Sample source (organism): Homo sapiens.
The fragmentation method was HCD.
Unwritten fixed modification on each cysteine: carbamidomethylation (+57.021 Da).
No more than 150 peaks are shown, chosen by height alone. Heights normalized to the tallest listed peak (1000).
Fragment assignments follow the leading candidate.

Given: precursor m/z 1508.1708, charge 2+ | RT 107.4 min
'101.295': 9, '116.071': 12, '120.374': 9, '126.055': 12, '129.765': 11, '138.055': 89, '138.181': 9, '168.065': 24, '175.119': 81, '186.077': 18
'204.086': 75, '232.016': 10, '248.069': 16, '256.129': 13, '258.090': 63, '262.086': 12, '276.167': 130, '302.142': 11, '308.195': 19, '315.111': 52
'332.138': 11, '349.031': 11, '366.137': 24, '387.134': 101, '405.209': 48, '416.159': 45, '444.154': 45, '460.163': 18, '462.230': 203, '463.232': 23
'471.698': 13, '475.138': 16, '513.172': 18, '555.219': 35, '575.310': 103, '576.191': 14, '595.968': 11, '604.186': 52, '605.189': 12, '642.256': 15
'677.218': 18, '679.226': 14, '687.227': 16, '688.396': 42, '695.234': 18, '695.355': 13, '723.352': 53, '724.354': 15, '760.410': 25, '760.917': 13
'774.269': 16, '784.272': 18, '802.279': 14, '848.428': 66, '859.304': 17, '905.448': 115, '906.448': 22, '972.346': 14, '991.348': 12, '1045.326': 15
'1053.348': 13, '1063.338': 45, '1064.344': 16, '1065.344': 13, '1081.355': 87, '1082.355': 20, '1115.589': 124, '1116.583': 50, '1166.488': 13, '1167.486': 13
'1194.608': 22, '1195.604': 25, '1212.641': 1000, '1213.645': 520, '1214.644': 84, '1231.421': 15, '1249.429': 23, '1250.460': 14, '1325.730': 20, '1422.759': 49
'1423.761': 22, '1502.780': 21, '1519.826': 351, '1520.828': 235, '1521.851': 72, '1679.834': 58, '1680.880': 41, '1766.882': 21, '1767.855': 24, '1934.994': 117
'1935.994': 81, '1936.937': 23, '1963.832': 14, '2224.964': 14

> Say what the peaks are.
y1 = 175.119, y2 = 276.167, y3 = 405.209, y4 = 462.230, y5 = 575.310, y6 = 688.396, y7 = 848.428, y8 = 905.448, y10 = 1115.589, y11 = 1212.641, y12 = 1325.730, y13 = 1422.759, y14 = 1519.826, y14^2 = 760.410, y15 = 1679.834, y16 = 1766.882, y18 = 1934.994, b7 = 695.234, b10 = 1081.355, b12 = 1249.429, y11-H2O = 1194.608, y11-NH3 = 1195.604, y14-NH3 = 1502.780, b5-H2O = 460.163, b7-H2O = 677.218, b8-H2O = 774.269, b10-H2O = 1063.338, b12-H2O = 1231.421, int(SC) = 248.069, int(PAS) = 256.129, int(PC) = 258.090, int(TC) = 262.086, int(PPL) = 308.195, int(CGP) = 315.111, int(PCE) = 387.134, int(TCGP) = 416.159, int(GPCE) = 444.154, int(CGPC) = 475.138, int(PCEPA) = 555.219, int(PCEPAS) = 642.256, y4 isotope = 463.232, y14^2 isotope = 760.917, y8 isotope = 906.448, b10-H2O isotope = 1064.344, b10-H2O 2nd isotope = 1065.344, b10 isotope = 1082.355, y10 isotope = 1116.583, y11 isotope = 1213.645, y11 2nd isotope = 1214.644, y13 isotope = 1423.761, y14 isotope = 1520.828, y18 isotope = 1935.994

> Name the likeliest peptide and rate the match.
  SSSDTCGPCEPASCPPLPPLGCLLGETR	99%

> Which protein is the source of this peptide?
Insulin-like growth factor-binding protein 7 (IGFBP7, Q16270), residues 27 to 54.